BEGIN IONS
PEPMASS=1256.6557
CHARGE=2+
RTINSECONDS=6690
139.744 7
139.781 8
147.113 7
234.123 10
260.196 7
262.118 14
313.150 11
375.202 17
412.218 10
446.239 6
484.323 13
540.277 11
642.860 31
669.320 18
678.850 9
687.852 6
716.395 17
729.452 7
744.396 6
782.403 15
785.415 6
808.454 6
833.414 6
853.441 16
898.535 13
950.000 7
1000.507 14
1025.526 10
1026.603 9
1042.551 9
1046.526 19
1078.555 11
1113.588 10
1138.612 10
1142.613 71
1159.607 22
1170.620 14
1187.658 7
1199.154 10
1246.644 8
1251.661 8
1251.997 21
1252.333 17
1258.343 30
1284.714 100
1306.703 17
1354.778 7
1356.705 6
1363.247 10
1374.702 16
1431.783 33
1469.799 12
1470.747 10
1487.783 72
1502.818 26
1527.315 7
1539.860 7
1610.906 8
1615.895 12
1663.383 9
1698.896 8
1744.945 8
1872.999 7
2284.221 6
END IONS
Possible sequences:
* AGDSSLEELANATQVQGPFLPIVR, 90%
Formula: C110H178N30O37
Error: -0.0 ppm
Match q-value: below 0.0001
Fragment annotation: 484.323: y4, 1026.603: y9, 1354.778: y12, 1539.860: y14, 1610.906: y15

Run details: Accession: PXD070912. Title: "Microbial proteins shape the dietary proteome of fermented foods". Bead-beating lysis in 5% SDS, S-Trap digestion with trypsin, 1 µg peptides on 75 cm PepMap C18 nanoLC, 140 min gradient, Orbitrap Exploris 480 DDA top-15. The sample: material: tempeh; extract: SDS lysate, S-Trap tryptic peptides. The protease here was trypsin. Measured on Orbitrap Exploris 480 (HCD).